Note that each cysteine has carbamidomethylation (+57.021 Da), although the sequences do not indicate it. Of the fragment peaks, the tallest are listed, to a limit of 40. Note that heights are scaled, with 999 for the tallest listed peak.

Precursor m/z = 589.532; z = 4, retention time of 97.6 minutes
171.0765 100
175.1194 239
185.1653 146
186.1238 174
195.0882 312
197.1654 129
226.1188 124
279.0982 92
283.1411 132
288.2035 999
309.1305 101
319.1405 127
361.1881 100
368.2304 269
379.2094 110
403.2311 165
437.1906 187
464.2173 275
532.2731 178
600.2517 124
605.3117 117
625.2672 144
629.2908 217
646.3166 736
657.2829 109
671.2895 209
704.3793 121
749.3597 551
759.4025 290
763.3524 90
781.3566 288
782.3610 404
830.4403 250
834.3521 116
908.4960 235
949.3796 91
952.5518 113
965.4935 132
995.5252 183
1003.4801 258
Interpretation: GHNQYAYDGKDYIALNEDLR [near certain]
Modified residues: none | Formula: C103H151N29O35 | Calculated mass: 2354.0927 Da | Matched intensity: 56% | Cleavages seen: 15 of 19 | Residues the ladder does not order: G1-H2, G9-D11, Y12-I13
What each peak is:
| m/z | ion |
|---|---|
| 175.1194 | y1 +R |
| 288.2035 | y2 +L |
| 403.2311 | y3 +D |
| 532.2731 | y4 +E |
| 646.3166 | y5 +N |
| 759.4025 | y6 +L |
| 830.4403 | y7 +A |
| 195.0882 | b2 +GH |
| 309.1305 | b3 +N |
| 437.1906 | b4 +Q |
| 600.2517 | b5 +Y |
| 671.2895 | b6 +A |
| 834.3521 | b7 +Y |
| 949.3796 | b8 +D |
| 625.2672 | b11++ +GKD |
| 629.2908 | y5-NH3 |
| 186.1238 | internal GK |
| 279.0982 | internal YD |
| 464.2173 | internal YDGK |

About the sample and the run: Species of origin: Homo sapiens. Conditions of this sample: material: colon mucosa biopsy; clinical group: rheumatoid arthritis, gastrointestinal healthy; method: label-free LC-MS/MS, Q Exactive Plus, positive DDA. Fragment ions were generated by HCD.